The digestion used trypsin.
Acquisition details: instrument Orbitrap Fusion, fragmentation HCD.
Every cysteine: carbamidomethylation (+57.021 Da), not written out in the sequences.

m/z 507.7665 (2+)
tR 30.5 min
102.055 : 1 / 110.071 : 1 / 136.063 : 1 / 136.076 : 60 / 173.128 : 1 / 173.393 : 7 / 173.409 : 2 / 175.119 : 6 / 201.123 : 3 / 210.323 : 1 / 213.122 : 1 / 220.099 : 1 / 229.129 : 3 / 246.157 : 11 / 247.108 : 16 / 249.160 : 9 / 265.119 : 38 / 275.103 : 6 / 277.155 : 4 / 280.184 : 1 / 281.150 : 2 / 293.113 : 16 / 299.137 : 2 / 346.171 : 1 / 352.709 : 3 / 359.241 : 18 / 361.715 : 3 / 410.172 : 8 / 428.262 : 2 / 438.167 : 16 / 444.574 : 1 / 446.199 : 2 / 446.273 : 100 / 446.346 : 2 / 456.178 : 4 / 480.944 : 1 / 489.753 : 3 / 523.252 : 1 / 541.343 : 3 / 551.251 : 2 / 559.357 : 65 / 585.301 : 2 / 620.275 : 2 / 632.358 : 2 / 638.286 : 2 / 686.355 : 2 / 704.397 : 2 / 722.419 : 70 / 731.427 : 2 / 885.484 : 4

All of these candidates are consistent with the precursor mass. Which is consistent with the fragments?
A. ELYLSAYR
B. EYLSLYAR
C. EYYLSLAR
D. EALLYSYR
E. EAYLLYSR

Answer: C

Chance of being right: 99%
Explained peaks: a1 at 102.055; immonium Y at 136.076; internal LS-28 at 173.128; y1 at 175.119; internal LS at 201.123; y2-17 at 229.129; y2 at 246.157; internal YL-28 at 249.160; a2 at 265.119; b2-18 at 275.103; internal YL at 277.155; y5^2 at 280.184; b2 at 293.113; y6-18^2 at 352.709; y3 at 359.241; y6^2 at 361.715; y4-18 at 428.262; b3-18 at 438.167; y4 at 446.273; b3 at 456.178; y5-18 at 541.343; b4-18 at 551.251; y5 at 559.357; b5-18 at 638.286; y6 at 722.419; y7 at 885.484